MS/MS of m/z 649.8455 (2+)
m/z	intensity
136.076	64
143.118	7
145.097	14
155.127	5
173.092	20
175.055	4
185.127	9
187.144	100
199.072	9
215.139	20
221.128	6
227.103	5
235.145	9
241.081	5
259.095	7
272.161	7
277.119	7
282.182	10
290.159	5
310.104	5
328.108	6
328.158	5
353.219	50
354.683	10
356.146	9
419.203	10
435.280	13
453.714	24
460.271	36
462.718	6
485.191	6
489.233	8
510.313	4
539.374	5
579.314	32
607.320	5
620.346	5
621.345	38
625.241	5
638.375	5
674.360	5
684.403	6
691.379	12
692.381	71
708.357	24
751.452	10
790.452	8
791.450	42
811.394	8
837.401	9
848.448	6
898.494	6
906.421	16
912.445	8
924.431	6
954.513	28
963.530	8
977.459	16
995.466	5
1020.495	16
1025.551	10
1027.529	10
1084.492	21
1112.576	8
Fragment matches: 155.13 y1, 510.31 y4, 638.38 y5, 751.45 y6, 898.49 y7, 1027.53 y8, 173.09 b2, 272.16 b3, 621.35 y5-17, 963.53 y8-64, 145.10 a2
Proposed peptide: TAVEM(ox)LQNQLK(+8) [0.85]
Molecular formula: C48[13C]6H95N13[15N]2O19S
Calculated mass: 1297.6791 Da
Precursor error: -2.1 ppm
Share of listed intensity explained: 13%
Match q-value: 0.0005
Protein match: Centromere protein F (CENPF, P49454)
Position in protein: 2256-2266
Taxon: Homo sapiens
Observed mass: 1297.676 Da

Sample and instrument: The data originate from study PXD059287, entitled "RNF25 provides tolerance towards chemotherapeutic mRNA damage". Organism(s): Homo sapiens. Experimental condition: strain: HAP1; material: cells; dose: 5 µM; time: 4 hours; extract: diGly (ubiquitin remnant) peptide enrichment. Protease used: trypsin. Note that the data were acquired on Q Exactive Plus with HCD fragmentation.